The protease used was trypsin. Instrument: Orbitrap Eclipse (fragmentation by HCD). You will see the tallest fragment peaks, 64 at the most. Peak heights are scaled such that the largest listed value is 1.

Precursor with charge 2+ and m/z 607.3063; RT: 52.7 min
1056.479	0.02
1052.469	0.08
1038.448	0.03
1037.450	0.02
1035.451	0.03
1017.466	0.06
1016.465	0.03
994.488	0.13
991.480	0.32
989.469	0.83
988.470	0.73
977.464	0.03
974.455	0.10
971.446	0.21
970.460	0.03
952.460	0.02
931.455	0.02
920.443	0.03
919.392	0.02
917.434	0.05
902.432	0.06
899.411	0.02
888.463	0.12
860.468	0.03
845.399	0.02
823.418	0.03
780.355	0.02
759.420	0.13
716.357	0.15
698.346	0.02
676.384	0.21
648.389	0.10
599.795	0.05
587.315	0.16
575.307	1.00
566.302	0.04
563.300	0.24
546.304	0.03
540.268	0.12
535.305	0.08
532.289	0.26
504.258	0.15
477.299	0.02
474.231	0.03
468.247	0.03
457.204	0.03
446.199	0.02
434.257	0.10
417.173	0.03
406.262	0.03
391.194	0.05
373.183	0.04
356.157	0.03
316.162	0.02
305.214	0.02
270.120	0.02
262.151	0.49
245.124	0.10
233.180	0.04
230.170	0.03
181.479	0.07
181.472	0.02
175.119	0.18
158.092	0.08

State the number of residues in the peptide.
7 residues long.

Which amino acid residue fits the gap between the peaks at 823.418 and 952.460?
The spacing of 129.042 matches glutamate (E), whose residue mass is 129.043.

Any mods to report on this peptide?
Reportable modification: yes; a TMTpro tag on the N-terminus and oxidation on M4.

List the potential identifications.
(tmtpro)-EELM(ox)ESR
Confidence in the match: 0.99

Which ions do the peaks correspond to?
y1 +R 175.119; y2 +S 262.151; y3 +E 391.194; y6 +ELM(ox) 780.355; b1 +(tmtpro)-E 434.257; b2 +E 563.300; b3 +L 676.384; b4 +M(ox) 823.418; b5 +E 952.460; y1-NH3 158.092; y2-NH3 245.124; y3-H2O 373.183; y4-CH4SO 474.231; y5-CH4SO 587.315; y6-CH4SO 716.357; b4-CH4SO 759.420; b5-CH4SO 888.463; a1 406.262; a2 535.305; a3 648.389; precursor-CH4SO++ 575.307; tag ion 305.214

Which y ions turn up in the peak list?
y1, y2, y3 and y6.

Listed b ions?
b1, b2, b3, b4 and b5.

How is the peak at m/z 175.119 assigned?
m/z 175.119: y1, the last residue (R), charge 1+.